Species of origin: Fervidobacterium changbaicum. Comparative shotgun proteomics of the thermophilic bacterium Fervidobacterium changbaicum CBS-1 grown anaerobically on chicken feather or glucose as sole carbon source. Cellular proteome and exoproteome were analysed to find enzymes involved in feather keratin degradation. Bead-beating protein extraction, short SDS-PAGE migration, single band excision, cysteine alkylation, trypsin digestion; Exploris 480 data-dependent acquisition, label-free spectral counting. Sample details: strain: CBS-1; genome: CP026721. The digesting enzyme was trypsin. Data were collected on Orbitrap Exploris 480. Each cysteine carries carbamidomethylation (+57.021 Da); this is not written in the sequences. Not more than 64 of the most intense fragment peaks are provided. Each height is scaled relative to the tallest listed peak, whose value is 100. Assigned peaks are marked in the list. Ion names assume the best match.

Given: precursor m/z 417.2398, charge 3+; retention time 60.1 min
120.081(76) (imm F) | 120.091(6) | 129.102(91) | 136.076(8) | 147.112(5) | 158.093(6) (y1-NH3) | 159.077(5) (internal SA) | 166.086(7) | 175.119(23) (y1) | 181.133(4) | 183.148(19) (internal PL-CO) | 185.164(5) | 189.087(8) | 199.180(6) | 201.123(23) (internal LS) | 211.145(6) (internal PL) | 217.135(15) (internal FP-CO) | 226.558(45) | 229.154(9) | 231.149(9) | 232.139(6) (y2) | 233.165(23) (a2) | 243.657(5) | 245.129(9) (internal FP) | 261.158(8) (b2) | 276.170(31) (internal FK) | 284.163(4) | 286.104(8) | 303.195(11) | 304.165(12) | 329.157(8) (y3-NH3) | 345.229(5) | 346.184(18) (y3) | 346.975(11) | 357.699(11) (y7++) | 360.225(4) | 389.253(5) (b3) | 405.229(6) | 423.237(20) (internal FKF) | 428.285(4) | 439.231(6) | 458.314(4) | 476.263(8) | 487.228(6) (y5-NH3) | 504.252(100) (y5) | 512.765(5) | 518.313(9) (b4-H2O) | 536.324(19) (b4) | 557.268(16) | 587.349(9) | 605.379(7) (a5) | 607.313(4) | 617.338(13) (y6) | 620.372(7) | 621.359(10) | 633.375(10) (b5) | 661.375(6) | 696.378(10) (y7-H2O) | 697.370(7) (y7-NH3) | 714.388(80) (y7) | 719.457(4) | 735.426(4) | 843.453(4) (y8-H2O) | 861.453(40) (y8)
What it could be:
#1 IFKFPLSANGR (99%)
Modifications: none
Molecular formula: C59H92N16O14
Share of listed intensity explained: 63%
Backbone bonds with an ion: 8 of 10
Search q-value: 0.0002
Source protein: Dihydrolipoyl dehydrogenase (lpdA, A0ABX5QR84)
Organism: Fervidobacterium changbaicum
Neutral mass: 1248.698 Da